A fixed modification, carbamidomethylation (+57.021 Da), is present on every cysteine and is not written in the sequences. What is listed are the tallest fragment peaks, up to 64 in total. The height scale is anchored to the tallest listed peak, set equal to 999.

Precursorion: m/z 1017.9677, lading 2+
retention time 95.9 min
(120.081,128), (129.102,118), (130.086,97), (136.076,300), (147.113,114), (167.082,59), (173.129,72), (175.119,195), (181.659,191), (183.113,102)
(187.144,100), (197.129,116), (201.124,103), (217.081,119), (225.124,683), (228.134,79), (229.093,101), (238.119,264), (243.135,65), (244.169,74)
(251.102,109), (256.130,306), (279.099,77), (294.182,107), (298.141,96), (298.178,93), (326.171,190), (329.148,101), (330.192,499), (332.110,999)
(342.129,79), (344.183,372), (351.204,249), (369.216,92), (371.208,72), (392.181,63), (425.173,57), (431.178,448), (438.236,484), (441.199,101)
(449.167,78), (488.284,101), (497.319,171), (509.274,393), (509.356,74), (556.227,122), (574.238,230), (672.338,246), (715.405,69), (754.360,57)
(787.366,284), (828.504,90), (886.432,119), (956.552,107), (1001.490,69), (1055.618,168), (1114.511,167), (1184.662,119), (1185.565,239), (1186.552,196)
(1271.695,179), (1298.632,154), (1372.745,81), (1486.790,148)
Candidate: (+42.01)-TVTDDYLANNVDYASGFK (almost certain, 99%)
PTMs: acetylation on the N-terminus; Precursor mass error: -0.5 ppm; Share of listed intensity explained: 64%; Bonds covered: 14 of 17; Source protein: Beta-carbonic anhydrase 1 (mtcA1, P9WPJ7); Protein positions: 2-19; Protein's organism: Mycobacterium tuberculosis; Neutral mass: 2033.921 Da; Residues whose order the peaks leave open: T1-V2
Peak annotations:
(120.081,128) immonium F, (129.102,118) y1-H2O, (130.086,97) y1-NH3, (136.076,300) immonium Y, (147.113,114) y1, (167.082,59) unknown, (173.129,72) int. VT-CO, (175.119,195) unknown, (181.659,191) unknown, (183.113,102) int. VT-H2O
(187.144,100) unknown, (197.129,116) unknown, (201.124,103) int. VT, (217.081,119) int. TD, (225.124,683) b2-H2O, (228.134,79) unknown, (229.093,101) int. NN, (238.119,264) unknown, (243.135,65) b2, (244.169,74) unknown
(251.102,109) int. DY-CO, (256.130,306) unknown, (279.099,77) int. DY, (294.182,107) y2, (298.141,96) unknown, (298.178,93) unknown, (326.171,190) b3-H2O, (329.148,101) int. NVD, (330.192,499) unknown, (332.110,999) int. TDD
(342.129,79) unknown, (344.183,372) b3, (351.204,249) y3, (369.216,92) unknown, (371.208,72) unknown, (392.181,63) int. DYL, (425.173,57) unknown, (431.178,448) int. VTDD, (438.236,484) y4, (441.199,101) b4-H2O
(449.167,78) unknown, (488.284,101) unknown, (497.319,171) unknown, (509.274,393) y5, (509.356,74) unknown, (556.227,122) b5-H2O, (574.238,230) b5, (672.338,246) y6, (715.405,69) unknown, (754.360,57) unknown
(787.366,284) y7, (828.504,90) unknown, (886.432,119) y8, (956.552,107) unknown, (1001.490,69) unknown, (1055.618,168) unknown, (1114.511,167) y10, (1184.662,119) unknown, (1185.565,239) y11, (1186.552,196) unknown
(1271.695,179) unknown, (1298.632,154) y12, (1372.745,81) unknown, (1486.790,148) unknown

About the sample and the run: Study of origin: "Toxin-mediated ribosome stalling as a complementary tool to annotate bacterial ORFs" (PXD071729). Derived from Mycobacterium tuberculosis H37Rv. Proteolytic enzyme: trypsin. Data acquired on Orbitrap Eclipse.